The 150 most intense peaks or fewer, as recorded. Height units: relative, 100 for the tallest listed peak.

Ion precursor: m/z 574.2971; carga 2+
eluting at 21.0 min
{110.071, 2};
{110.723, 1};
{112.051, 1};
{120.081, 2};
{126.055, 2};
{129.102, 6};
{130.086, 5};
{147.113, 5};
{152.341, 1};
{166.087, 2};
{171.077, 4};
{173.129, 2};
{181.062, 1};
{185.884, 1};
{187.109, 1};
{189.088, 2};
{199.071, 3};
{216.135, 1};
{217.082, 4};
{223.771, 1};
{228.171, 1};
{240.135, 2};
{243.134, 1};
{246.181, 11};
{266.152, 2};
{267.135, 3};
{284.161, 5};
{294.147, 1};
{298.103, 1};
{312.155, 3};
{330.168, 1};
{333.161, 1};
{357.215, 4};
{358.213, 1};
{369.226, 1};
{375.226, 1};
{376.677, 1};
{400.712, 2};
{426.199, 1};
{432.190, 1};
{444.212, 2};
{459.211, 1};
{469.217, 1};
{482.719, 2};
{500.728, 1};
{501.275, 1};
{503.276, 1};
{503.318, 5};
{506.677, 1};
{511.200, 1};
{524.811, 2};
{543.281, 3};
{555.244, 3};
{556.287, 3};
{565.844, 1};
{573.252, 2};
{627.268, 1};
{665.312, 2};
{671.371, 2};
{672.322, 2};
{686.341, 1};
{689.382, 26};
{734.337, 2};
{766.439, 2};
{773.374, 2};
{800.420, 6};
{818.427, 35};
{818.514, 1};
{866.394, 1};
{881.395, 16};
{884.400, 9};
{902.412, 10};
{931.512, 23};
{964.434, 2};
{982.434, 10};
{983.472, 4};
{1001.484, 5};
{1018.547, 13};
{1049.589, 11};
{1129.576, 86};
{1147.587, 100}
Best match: ESIEGEKEVK [99%]
Modified residues: none
Monoisotopic mass: 1146.5768 Da
Precursor error: +2.4 ppm
Backbone bonds with an ion: 8 of 9
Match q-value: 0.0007
Stretches of unproven order: G5-E6
Peak identities: y1 = 147.113, y2 = 246.181, y3 = 375.226, y4 = 503.318, y6 = 689.382, y7 = 818.427, y8 = 931.512, y9 = 1018.547, b2 = 217.082, b3 = 330.168, b4 = 459.211, b7 = 773.374, b8 = 902.412, b9 = 1001.484, y1-H2O = 129.102, y1-NH3 = 130.086, y2-H2O = 228.171, y3-H2O = 357.215, y6-H2O = 671.371, y7-H2O = 800.420, y7-H2O²⁺ = 400.712, b2-H2O = 199.071, b3-H2O = 312.155, b6-H2O = 627.268, b8-H2O = 884.400, b9-H2O = 983.472, a2 = 189.088, precursor = 1147.587, EGEK internal = 444.212

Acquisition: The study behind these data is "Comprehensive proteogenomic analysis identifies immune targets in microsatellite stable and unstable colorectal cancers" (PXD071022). Sample from Homo sapiens. Conditions of this sample: material: primary tumor tissue (colon); clinical group: colorectal adenocarcinoma; extract: HLA class I peptides (W6/32 immunoprecipitation). Enzyme: none (no digestion step). Mass spectrometer: Orbitrap Ascend.